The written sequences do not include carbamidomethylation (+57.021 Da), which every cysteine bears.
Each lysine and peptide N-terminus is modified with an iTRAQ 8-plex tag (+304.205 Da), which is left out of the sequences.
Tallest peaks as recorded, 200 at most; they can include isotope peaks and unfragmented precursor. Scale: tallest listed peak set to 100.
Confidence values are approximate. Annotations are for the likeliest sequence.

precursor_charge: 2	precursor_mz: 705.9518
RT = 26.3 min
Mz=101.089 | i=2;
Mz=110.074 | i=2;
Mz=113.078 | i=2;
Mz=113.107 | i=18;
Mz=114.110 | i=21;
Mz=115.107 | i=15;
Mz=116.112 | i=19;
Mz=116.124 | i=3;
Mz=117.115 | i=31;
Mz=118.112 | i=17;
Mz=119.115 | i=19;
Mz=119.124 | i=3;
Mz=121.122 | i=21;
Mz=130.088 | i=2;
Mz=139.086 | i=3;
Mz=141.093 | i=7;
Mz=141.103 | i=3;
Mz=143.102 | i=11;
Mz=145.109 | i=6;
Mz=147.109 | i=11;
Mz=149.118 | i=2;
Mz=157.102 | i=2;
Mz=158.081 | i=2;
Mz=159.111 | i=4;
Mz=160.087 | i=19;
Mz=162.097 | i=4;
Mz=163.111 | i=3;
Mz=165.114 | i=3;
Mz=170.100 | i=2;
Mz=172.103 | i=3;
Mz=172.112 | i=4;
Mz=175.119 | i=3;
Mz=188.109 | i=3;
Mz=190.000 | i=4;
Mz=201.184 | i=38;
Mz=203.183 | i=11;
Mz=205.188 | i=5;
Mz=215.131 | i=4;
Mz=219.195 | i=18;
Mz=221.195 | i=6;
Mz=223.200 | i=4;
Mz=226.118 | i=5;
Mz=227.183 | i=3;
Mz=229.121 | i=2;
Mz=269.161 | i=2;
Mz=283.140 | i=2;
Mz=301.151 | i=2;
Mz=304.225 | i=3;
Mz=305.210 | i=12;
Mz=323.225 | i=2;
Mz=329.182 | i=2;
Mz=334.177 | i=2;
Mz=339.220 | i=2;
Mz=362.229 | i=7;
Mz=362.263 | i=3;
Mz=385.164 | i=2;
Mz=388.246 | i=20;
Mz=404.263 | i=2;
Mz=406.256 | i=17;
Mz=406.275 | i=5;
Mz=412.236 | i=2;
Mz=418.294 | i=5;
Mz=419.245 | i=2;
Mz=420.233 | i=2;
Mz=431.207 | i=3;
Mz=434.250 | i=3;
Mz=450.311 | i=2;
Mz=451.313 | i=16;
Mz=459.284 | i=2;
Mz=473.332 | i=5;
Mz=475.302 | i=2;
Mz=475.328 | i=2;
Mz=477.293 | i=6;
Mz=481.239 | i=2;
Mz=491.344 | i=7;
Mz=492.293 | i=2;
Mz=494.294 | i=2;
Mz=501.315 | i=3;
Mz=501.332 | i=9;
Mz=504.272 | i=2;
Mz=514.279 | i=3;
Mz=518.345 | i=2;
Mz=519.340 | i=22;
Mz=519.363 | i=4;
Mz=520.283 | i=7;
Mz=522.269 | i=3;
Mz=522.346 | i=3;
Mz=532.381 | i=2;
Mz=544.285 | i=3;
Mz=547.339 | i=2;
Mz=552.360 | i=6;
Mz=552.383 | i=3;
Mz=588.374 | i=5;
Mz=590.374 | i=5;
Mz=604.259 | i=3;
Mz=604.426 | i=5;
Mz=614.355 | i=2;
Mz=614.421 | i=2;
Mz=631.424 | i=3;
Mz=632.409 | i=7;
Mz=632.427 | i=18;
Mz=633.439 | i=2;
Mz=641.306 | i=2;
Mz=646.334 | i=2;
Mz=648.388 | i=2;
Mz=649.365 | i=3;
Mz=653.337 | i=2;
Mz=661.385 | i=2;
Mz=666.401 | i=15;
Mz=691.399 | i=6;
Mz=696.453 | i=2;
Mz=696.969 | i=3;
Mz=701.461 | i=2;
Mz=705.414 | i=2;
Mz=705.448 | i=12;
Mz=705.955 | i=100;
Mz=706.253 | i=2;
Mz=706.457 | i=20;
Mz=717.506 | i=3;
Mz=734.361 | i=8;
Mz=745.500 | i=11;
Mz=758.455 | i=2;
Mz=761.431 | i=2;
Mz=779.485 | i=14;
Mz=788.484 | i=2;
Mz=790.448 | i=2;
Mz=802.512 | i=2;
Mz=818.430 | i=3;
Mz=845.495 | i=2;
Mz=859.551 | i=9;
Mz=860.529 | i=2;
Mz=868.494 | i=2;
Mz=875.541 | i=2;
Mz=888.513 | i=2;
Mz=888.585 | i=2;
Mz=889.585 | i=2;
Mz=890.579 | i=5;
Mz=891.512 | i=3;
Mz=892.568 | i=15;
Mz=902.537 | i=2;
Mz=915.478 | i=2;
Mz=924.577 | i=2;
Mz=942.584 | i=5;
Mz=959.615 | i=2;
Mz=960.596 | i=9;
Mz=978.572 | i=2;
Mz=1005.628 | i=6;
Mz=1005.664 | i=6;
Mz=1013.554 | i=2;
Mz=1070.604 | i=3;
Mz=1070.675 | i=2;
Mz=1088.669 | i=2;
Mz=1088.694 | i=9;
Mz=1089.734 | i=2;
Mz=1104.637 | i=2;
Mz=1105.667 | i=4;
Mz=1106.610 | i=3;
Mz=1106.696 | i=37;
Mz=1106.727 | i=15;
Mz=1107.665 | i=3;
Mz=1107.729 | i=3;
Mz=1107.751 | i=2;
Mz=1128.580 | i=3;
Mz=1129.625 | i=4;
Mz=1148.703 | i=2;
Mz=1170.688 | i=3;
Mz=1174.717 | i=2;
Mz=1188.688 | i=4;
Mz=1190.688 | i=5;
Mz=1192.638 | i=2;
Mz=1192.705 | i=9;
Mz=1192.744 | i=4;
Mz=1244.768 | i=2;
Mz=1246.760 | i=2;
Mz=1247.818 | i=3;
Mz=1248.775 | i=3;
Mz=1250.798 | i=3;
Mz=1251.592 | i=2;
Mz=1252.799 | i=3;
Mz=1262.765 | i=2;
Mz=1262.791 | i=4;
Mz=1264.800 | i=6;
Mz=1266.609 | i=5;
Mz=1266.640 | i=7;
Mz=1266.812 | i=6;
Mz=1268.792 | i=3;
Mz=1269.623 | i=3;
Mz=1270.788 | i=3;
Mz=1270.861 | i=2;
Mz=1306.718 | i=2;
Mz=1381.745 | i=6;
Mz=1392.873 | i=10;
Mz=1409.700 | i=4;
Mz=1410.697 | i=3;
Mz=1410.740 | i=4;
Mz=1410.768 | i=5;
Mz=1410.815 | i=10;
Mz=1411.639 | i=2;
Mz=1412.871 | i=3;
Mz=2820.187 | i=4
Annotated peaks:
451.313,y1
552.360,y2
666.401,y3
779.485,y4
892.568,y5
406.256,b1
519.340,b2
632.427,b3
745.500,b4
859.551,b5
960.596,b6
648.388,y3-H2O
875.541,y5-NH3
501.332,b2-H2O
942.584,b6-H2O
491.344,a2
604.426,a3
717.506,a4
705.955,parent++
329.182,int(LNT)
305.210,tag ion
113.107,tag reporter
114.110,tag reporter
115.107,tag reporter
116.112,tag reporter
117.115,tag reporter
118.112,tag reporter
119.115,tag reporter
121.122,tag reporter
706.457,parent++ isotope
Call: TILLNTK (99%)
Elemental formula: C50[13C]14H115N15[15N]2O17; Calculated monoisotopic mass: 1409.9067 Da; Matched intensity: 40%; Backbone bonds with an ion: 6 of 6; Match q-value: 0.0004; Protein's organism: Mus musculus; Neutral mass: 1409.889 Da; Residues whose order the peaks leave open: none

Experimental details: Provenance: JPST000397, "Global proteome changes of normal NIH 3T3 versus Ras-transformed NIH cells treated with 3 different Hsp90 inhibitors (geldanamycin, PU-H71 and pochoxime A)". Source species: Mus musculus. Conditions of this sample: material: cultured fibroblast cells; time: 24 h treatment; medium: DMEM with 10% fetal bovine serum; mixed in run: normal NIH-3T3 and Ras-transformed NIH-3T3 cells treated with vehicle (DMSO), geldanamycin, PU-H71 or pochoxime A. Protease for the digest: trypsin. Measurements were performed with TripleTOF 5600 as the instrument.